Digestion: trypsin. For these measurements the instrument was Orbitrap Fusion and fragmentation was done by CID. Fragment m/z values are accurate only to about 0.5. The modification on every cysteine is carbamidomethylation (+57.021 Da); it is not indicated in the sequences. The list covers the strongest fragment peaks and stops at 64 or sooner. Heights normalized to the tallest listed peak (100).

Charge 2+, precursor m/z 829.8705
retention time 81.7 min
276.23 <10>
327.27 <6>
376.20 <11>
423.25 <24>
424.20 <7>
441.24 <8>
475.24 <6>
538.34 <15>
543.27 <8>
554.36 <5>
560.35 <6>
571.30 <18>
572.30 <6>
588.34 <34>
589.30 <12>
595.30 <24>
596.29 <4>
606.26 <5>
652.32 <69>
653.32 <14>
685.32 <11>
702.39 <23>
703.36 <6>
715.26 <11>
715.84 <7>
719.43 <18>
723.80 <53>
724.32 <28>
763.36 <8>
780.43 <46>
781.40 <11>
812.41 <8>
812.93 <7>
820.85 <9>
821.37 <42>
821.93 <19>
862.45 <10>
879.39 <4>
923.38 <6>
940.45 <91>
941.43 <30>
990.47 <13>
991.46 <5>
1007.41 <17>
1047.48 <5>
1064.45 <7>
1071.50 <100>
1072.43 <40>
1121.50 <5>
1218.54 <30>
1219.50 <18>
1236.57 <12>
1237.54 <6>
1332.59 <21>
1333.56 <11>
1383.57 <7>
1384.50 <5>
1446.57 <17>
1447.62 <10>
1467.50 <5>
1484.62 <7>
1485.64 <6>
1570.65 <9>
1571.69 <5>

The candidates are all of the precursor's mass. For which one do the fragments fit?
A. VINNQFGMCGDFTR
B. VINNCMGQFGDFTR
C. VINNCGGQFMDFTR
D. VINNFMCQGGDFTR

The answer is D. The b and y ion matches total 16 for A, 16 for B, 16 for C and 23 for D.

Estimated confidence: 0.99
Ion assignments:
mz,ion
276.23,y2
538.34,y4
595.30,y5
652.32,y6
780.43,y7
940.45,y8
1071.50,y9
1218.54,y10
1332.59,y11
1446.57,y12
723.80,y12^2
327.27,b3
441.24,b4
588.34,b5
719.43,b6
879.39,b7
1007.41,b8
1064.45,b9
1121.50,b10
1236.57,b11
1383.57,b12
1484.62,b13
763.36,y7-17
923.38,y8-17
571.30,b5-17
702.39,b6-17
862.45,b7-17
990.47,b8-17
1047.48,b9-17
1467.50,b13-17
560.35,a5
423.25,y3 or b4-18
821.37,prec-18^2
572.30,b5-17 M+1
589.30,b5 M+1
596.29,y5 M+1
653.32,y6 M+1
703.36,b6-17 M+1
781.40,y7 M+1
941.43,y8 M+1
991.46,b8-17 M+1
1072.43,y9 M+1
1237.54,b11 M+1
1333.56,y11 M+1
1384.50,b12 M+1
1447.62,y12 M+1
1485.64,b13 M+1